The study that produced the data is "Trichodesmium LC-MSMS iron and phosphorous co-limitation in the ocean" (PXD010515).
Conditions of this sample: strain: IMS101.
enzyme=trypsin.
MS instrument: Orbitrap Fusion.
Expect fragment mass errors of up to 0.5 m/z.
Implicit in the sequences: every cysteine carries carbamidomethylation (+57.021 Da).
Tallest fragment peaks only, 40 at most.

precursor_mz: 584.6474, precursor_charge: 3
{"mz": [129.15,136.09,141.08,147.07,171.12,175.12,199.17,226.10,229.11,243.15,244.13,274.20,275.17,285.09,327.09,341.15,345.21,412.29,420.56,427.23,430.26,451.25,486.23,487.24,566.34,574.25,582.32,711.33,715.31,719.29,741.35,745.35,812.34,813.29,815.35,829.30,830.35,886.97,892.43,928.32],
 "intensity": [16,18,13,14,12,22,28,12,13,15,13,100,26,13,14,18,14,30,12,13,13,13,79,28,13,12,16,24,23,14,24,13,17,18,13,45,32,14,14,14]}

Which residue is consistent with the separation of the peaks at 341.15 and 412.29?
The difference is 71.14, which corresponds to alanine (A), residue mass 71.04.

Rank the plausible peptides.
LINAVAEIVNNDPDVR
Confidence: 99%

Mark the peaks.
{"y1": 175.12, "y2": 274.20, "y4": 486.23, "y6": 715.31, "y7": 829.30, "y8": 928.32, "b3": 341.15, "b4": 412.29, "b6": 582.32, "b7": 711.33, "y7-NH3": 812.34, "a2": 199.17, "y4 M+1": 487.24}

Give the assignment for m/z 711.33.
m/z 711.33 is labelled b7, which refers to the first 7 residues (LINAVAE), charge 1+.

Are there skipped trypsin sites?
There are none.

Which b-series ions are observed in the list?
b3, b4, b6 and b7.